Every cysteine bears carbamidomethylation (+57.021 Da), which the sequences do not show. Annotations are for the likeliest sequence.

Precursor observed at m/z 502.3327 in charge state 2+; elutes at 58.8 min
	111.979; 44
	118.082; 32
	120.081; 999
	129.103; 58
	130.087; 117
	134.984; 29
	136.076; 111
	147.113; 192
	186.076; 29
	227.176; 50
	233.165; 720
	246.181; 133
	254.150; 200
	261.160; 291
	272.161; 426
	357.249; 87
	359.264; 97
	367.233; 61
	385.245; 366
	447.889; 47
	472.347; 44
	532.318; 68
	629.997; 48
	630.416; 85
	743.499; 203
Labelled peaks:
* 147.113 = y1
* 246.181 = y2
* 359.264 = y3
* 472.347 = y4
* 630.416 = y6
* 743.499 = y7
* 261.160 = b2
* 532.318 = b5
* 129.103 = y1-H2O
* 130.087 = y1-NH3
* 233.165 = a2
* 227.176 = int IL
* 254.150 = int LSA-H2O
* 272.161 = int LSA
* 385.245 = int LSAI
* 120.081 = immonium F
Interpretation: IFLSAILVK
Probability correct: 99%
Modified residues: none
Monoisotopic mass: 1002.6478 Da
Error: +3.1 ppm
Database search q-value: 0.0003
Protein match: Na(+)-translocating NADH-quinone reductase, E subunit (nqrE, S5ZU30)
Precursor neutral mass: 1002.651 Da
Residues the ladder does not order: I1-F2, S4-A5

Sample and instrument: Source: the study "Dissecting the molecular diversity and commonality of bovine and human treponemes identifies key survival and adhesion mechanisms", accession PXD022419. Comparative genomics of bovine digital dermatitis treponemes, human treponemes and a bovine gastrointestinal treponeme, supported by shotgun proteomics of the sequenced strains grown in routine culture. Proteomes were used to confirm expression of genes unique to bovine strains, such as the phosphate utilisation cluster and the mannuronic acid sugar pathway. Conditions of this sample: organism: Treponema pedis; material: cell pellet. Peptides were produced with trypsin as the protease. Tandem mass spectra were obtained on Q Exactive.